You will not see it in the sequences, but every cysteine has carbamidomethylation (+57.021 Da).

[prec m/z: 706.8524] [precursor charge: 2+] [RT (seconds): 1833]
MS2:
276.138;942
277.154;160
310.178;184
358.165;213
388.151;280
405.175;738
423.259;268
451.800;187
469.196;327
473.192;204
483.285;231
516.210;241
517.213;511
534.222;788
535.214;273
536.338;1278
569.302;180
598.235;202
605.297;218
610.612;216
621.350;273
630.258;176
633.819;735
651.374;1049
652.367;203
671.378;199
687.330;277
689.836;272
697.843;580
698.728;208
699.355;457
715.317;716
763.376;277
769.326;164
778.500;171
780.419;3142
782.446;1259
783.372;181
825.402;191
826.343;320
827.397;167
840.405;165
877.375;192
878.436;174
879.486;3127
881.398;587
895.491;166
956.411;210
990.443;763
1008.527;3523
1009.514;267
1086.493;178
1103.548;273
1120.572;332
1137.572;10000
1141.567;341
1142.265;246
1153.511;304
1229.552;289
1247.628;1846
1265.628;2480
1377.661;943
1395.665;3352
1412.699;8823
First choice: FQEEVEDLIYK, probability 99%
Mods: none
Error: +2.2 ppm
Explained intensity: 71%
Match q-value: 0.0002
Matched peaks: 276.138 -> b2+ | 277.154 -> int. IY | 310.178 -> y2+ | 358.165 -> int. EEV | 388.151 -> b3-NH3+ | 405.175 -> b3+ | 423.259 -> y3+ | 473.192 -> int. EVED | 516.210 -> b4-H2O+ | 534.222 -> b4+ | 536.338 -> y4+ | 651.374 -> y5+ | 697.843 -> prec-H2O++ | 780.419 -> y6+ | 879.486 -> y7+ | 990.443 -> b8+ | 1008.527 -> y8+ | 1086.493 -> b9-NH3+ | 1137.572 -> y9+ | 1247.628 -> y10-H2O+ | 1265.628 -> y10+ | 1412.699 -> prec+

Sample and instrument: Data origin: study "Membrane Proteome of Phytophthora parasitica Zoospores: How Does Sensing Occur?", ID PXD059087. Species: Phytophthora nicotianae. Sample conditions: material: zoospore flagella membrane fraction; time: zoospore stage; medium: V8 liquid medium, then 2% water agar for 7 days, zoospores released in water; extract: membrane-enriched (Mem-PER), SDS-PAGE gel band in-gel tryptic digest. The digestion used trypsin. Which instrument? timsTOF Pro.